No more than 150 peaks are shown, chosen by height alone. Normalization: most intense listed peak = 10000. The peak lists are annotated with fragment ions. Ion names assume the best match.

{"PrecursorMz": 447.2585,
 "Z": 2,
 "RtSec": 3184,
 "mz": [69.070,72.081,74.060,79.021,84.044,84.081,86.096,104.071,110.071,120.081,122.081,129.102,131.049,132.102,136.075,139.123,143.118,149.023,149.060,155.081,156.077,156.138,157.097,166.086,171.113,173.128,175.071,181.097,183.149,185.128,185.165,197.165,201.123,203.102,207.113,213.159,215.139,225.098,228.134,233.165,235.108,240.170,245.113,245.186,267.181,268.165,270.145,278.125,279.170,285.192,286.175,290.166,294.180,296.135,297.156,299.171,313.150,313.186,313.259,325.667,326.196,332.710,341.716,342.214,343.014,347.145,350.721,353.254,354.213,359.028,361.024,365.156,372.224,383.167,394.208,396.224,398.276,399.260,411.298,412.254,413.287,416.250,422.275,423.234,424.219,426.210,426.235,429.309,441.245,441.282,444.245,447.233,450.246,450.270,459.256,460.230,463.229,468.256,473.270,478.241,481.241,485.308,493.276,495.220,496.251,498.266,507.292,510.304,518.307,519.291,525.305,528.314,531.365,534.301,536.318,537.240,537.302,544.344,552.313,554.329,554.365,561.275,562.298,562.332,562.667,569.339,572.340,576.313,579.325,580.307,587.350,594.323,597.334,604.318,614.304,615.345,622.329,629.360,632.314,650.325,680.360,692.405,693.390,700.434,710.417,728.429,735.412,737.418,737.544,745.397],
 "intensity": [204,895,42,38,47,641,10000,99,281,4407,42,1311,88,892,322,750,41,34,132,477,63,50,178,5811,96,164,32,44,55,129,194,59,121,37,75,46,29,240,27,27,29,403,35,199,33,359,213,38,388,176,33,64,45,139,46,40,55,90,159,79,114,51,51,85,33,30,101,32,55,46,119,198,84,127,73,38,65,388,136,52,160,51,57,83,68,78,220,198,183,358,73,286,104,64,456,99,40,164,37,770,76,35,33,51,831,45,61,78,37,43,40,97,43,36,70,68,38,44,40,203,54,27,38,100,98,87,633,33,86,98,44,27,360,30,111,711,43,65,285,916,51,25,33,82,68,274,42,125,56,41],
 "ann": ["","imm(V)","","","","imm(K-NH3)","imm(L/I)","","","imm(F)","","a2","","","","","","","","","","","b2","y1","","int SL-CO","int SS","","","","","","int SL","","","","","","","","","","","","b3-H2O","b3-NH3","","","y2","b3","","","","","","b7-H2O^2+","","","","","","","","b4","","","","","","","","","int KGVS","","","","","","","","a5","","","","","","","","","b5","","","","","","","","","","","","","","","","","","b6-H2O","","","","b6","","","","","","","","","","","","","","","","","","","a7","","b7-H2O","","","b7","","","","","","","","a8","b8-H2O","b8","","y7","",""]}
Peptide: GVKGVSSLF (near certain)
Modifications: none
Elemental formula: C41H68N10O12
Monoisotopic mass: 892.5018 Da
Mass error: +0.7 ppm
Share of listed intensity explained: 63%
Bond coverage: 7 of 8
Taxon: Homo sapiens
Observed mass: 892.502 Da

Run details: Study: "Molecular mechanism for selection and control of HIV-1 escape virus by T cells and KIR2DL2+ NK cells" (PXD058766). Species in the dataset: Homo sapiens and Human immunodeficiency virus 1. Sample details: strain: CD4.221-C*12:02; material: B lymphoblastoid cells; treatment: HIV-1 NL4-3 PolV472A infection; genotype: virus Pol V472A mutant; time: 3 days post infection; extract: HLA class I peptides (W6/32 immunoprecipitation); fraction: even fraction pool. Was there a digestion step? No, the peptides were measured without protease treatment. Measured on Q Exactive HF.